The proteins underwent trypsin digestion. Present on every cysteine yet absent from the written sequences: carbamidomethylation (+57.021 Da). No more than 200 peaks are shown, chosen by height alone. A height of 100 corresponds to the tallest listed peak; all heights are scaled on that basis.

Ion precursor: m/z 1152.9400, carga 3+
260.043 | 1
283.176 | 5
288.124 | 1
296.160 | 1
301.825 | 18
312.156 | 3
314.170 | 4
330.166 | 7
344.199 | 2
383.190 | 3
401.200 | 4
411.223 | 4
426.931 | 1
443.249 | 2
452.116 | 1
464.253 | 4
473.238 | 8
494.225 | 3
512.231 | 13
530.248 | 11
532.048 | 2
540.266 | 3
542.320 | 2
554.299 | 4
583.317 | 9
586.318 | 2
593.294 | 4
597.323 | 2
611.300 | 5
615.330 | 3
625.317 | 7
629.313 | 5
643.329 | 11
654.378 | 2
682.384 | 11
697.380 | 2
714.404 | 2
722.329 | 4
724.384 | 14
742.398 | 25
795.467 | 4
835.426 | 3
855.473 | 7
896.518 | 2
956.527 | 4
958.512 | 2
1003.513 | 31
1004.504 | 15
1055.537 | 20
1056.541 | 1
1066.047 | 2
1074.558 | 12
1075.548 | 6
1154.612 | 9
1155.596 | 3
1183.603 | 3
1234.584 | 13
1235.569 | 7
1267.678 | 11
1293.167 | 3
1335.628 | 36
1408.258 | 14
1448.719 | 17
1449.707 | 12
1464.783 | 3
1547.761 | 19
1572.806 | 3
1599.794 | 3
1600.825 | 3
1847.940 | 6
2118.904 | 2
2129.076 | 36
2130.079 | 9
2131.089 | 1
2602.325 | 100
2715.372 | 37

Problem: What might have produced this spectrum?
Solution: EALSEIVLPVFEPGKSNVVITCAPALEESMVK
Estimated probability: 99%
Also possible: none

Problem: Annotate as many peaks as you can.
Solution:
464.253 y4
593.294 y5
722.329 y6
835.426 y7
1003.513 y9
1074.558 y10
1234.584 y11
1335.628 y12
1448.719 y13
1547.761 y14
1847.940 y17
2602.325 y24
2715.372 y25
314.170 b3
401.200 b4
530.248 b5
643.329 b6
742.398 b7
855.473 b8
1293.167 y24-17(2+)
296.160 b3-18
383.190 b4-18
512.231 b5-18
625.317 b6-18
724.384 b7-18
1183.603 b22-17(2+)
1267.678 b24-17(2+)
615.330 a6
714.404 a7
283.176 internal PGK
312.156 internal LSE-18
330.166 internal LSE
344.199 internal PVF
411.223 internal PALE
443.249 internal LSEI
473.238 internal PVFE
540.266 internal PALEE
583.317 internal PGKSNV

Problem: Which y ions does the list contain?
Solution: y4, y5, y6, y7, y9, y10, y11, y12, y13, y14, y17, y24 and y25.

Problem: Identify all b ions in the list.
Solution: b3, b4, b5, b6, b7 and b8.

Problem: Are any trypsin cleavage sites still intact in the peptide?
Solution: Missed after K15; count 1.

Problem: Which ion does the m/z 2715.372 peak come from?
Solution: m/z 2715.372 is due to y25, that is, the last 25 residues (LPVFEPGKSNVVITCAPALEESMVK), charge 1+.